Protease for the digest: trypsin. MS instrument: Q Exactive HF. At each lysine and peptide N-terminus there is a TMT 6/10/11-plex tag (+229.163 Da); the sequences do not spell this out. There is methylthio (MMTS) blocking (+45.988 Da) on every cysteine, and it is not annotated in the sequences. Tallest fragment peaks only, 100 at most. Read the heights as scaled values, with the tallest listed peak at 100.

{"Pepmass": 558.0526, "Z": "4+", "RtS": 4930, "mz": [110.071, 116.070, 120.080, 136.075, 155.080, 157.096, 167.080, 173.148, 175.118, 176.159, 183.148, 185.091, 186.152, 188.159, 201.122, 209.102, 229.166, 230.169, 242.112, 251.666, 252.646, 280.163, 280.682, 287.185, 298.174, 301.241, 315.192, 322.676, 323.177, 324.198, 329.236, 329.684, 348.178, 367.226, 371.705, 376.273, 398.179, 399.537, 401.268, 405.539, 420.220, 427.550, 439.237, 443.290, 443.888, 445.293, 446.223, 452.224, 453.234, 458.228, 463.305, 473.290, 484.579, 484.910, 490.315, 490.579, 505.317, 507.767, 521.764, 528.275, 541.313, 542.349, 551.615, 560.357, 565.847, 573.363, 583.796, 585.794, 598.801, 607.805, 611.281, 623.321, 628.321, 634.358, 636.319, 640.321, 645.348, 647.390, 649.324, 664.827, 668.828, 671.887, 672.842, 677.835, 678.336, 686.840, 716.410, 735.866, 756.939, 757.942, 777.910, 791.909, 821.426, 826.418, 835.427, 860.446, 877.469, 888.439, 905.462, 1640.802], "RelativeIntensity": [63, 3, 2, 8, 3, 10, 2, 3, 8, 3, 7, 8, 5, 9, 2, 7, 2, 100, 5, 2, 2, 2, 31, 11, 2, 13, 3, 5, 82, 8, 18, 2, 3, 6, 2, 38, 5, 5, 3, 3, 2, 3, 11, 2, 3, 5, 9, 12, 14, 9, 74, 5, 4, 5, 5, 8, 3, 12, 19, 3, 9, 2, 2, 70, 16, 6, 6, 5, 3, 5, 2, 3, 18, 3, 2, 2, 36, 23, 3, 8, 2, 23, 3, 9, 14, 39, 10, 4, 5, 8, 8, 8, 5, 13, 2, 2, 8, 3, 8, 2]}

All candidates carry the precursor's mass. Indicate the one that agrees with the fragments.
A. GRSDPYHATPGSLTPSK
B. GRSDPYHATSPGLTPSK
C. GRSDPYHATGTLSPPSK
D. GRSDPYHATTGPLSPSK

Candidate D: GRSDPYHATTGPLSPSK. The number of matched b and y ions is 15 for A, 15 for B, 18 for C and 22 for D.

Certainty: near certain
Peaks accounted for: 230.169 tag ion, 323.177 b4 2+, 463.305 y2, 560.357 y3, 110.071 Imm-H, 686.840 b11 2+, 376.273 y1, 645.348 b4, 280.682 y3 2+, 647.390 y4, 521.764 b7 2+, 628.321 b4-NH3, 678.336 b11-H2O 2+ iso1, 453.234 b6 2+, 826.418 b14-H2O 2+, 157.096 internal SP-CO, 677.835 b11-H2O 2+, 458.228 b11 3+, 791.909 b13 2+, 905.462 b6, 490.579 b12 3+, 877.469 a6, 185.091 internal SP, 324.198 y4 2+, 136.075 Imm-Y, 209.102 internal HA, 398.179 internal PYH, 445.293 y2-H2O, 607.805 b9 2+, 155.080 internal GP, 405.539 b9 3+, 649.324 b10-H2O 2+, 598.801 b9-H2O 2+, 888.439 b6-NH3, 348.178 b7 3+, 315.192 y4-H2O 2+, 528.275 b13 3+, 835.427 b14 2+, 542.349 y3-H2O, 201.122 internal LS, 298.174 internal PLS, 280.163 internal PLS-H2O, 167.080 internal SP-H2O, 443.290 b2, 371.705 b5 2+